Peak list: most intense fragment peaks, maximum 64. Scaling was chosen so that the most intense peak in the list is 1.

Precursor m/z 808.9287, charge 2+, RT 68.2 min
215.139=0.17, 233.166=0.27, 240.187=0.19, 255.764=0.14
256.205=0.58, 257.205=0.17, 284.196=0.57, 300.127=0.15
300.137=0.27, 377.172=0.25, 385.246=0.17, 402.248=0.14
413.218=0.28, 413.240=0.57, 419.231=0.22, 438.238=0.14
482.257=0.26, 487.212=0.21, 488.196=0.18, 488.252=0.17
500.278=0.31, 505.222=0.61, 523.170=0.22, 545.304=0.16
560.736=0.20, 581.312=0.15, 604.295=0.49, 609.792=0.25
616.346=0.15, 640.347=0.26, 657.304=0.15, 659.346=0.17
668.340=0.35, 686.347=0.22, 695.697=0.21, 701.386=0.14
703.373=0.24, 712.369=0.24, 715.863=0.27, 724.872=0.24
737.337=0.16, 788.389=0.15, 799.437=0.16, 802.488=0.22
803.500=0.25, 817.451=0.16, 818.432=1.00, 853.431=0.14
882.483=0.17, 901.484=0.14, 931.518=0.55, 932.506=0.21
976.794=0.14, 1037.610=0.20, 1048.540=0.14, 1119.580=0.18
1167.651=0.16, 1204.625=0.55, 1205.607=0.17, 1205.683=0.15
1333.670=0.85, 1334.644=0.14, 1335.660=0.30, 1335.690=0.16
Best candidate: (cam)-LLESWLTLVQDDK (confidence 0.75); another sequence or form (confidence 0.25)
Fragment assignments:
  377.172 y3
  505.222 y4
  604.295 y5
  818.432 y7
  931.518 y8
  1204.625 y10
  1333.670 y11
  284.196 b2
  413.240 b3
  500.278 b4
  686.347 b5
  799.437 b6
  487.212 y4-18
  488.196 y4-17
  482.257 b4-18
  668.340 b5-18
  882.483 b7-18
  256.205 a2
  385.246 a3
  215.139 int. LT
  488.252 int. SWLT

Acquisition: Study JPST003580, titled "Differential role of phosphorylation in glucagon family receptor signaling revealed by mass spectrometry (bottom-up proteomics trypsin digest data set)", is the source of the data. The sample is from Homo sapiens. The study asks which C-terminal tail residues of glucagon-family class B1 GPCRs (GCGR, GIPR, GLP-1R) become phosphorylated after agonist stimulation. In this bottom-up dataset, HEK293-derived cells transiently expressing FLAG-tagged GCGR or GIPR were stimulated for 10 min with 1 µM native peptide agonist or DMSO vehicle. In a further GCGR experiment, cells were treated with a biotinylated agonist or antagonist and the receptor was enriched on streptavidin. Receptors were immunoprecipitated or enriched and digested with trypsin for phosphopeptide quantification. Conditions of this sample: strain: FreeStyle 293-F; material: cells; treatment: glucagon (1-29); dose: 1 µM; time: 10 min. Digestion enzyme: trypsin.